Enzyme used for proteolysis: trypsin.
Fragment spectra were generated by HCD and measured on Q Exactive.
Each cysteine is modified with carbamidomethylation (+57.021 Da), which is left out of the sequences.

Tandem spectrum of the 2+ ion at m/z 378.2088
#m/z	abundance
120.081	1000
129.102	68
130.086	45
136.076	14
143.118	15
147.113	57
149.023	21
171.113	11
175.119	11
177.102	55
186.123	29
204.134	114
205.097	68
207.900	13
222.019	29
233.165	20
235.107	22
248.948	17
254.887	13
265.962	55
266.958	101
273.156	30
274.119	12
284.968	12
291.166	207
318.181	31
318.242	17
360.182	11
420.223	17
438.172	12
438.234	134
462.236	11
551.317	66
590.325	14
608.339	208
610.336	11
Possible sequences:
1. FGLFSGK - 0.99
PTMs: none
Molecular formula: C37H54N8O9
Monoisotopic mass: 754.4014 Da
Error: +2.2 ppm
Backbone bonds with an ion: 6 of 6
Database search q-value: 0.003
Specificity: one end was not made by the enzyme
Identified fragments:
- imm. F, 120.081
- y1-H2O, 129.102
- y1-NH3, 130.086
- int. GL-CO, 143.118
- y1, 147.113
- int. GL, 171.113
- a2, 177.102
- y2-H2O, 186.123
- y2, 204.134
- b2, 205.097
- int. FS, 235.107
- y3-H2O, 273.156
- y3, 291.166
- b3, 318.181
- y4-H2O, 420.223
- y4, 438.234
- y5, 551.317
- y6-H2O, 590.325
- y6, 608.339